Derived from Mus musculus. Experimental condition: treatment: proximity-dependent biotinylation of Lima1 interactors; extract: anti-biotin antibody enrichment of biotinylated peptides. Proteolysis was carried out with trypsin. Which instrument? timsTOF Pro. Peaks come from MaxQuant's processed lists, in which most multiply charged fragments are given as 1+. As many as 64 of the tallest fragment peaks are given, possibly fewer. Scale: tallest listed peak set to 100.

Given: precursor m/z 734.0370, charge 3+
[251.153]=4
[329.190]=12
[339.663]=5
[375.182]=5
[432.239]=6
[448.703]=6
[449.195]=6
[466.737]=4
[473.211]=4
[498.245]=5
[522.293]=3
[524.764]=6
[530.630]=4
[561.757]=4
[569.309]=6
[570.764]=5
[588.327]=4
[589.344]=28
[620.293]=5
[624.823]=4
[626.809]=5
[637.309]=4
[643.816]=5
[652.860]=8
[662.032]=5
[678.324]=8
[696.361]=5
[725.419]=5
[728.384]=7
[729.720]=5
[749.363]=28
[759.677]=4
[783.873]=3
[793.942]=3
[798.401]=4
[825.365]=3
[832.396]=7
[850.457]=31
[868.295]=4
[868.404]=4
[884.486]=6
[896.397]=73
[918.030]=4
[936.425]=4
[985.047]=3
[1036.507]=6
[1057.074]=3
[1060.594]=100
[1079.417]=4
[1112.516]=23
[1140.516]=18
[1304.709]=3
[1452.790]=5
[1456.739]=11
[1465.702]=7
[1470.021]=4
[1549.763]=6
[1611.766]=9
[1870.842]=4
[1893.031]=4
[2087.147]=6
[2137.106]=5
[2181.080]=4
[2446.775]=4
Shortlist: {"KWYAEAM(+15.99)PFPLNFFLPGR": "very likely"}
Modifications: oxidation on M7; Formula: C108H150N24O24S; Mass error: -3.8 ppm; Backbone bonds with an ion: 8 of 17; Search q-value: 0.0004; Source protein: Metaxin-1 (Mtx1, P47802); Organism: Mus musculus; Residues whose order the peaks leave open: W2-E5, P8-F9, P10-L11, N12-F13, F14-L15, P16-R18
Annotated peaks: 329.19 -> y3, 339.66 -> b5++, 375.18 -> b6++, 448.70 -> b7++, 561.76 -> b9-H2O++, 569.31 -> internal PFPLN, 570.76 -> b9++, 589.34 -> y5, 652.86 -> y11++, 678.32 -> b5, 749.36 -> b6, 832.40 -> b7-CH4SO, 850.46 -> y7, 868.40 -> a7, 896.40 -> b7, 1036.51 -> y17++, 1060.59 -> y9, 1112.52 -> a9, 1140.52 -> b9, 1304.71 -> y11, 1611.77 -> b13